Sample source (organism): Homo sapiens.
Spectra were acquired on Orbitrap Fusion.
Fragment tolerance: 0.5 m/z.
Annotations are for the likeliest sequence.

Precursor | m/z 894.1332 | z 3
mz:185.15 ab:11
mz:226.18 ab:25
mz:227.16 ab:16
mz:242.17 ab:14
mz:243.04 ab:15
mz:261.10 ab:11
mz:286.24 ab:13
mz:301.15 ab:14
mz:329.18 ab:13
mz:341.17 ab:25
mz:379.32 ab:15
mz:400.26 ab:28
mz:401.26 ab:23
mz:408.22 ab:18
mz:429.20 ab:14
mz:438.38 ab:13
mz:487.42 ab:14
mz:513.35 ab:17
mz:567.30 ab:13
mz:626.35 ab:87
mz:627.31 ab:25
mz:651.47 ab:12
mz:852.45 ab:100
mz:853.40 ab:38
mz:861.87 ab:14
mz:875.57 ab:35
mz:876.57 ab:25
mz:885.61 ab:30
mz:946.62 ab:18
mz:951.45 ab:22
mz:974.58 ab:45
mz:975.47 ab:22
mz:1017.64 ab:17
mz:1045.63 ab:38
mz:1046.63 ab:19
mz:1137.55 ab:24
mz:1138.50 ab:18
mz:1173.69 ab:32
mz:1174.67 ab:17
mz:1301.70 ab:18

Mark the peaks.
[(286.24, "y2 +MK[+8.0142]"), (626.35, "y5 +PQD"), (852.45, "y7 +PE"), (951.45, "y8 +V"), (1137.55, "y10 +GE"), (379.32, "b3 +VLR[+10.0083]"), (875.57, "b8"), (438.38, "b8²⁺"), (974.58, "b9 +V"), (1045.63, "b10 +A"), (1173.69, "b11 +Q"), (1301.70, "b12 +Q"), (651.47, "b12²⁺"), (185.15, "a2"), (946.62, "a9"), (1017.64, "a10"), (627.31, "y5 M+1"), (853.40, "y7 M+1"), (876.57, "b8 M+1"), (975.47, "b9 M+1"), (1046.63, "b10 M+1"), (1138.50, "y10 M+1"), (1174.67, "b11 M+1")]

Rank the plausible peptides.
VLR[+10.0083]PQVTAVAQQNQGEVPEPQDMK[+8.0142] - 0.99

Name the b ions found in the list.
b3, b8, b9, b10, b11 and b12.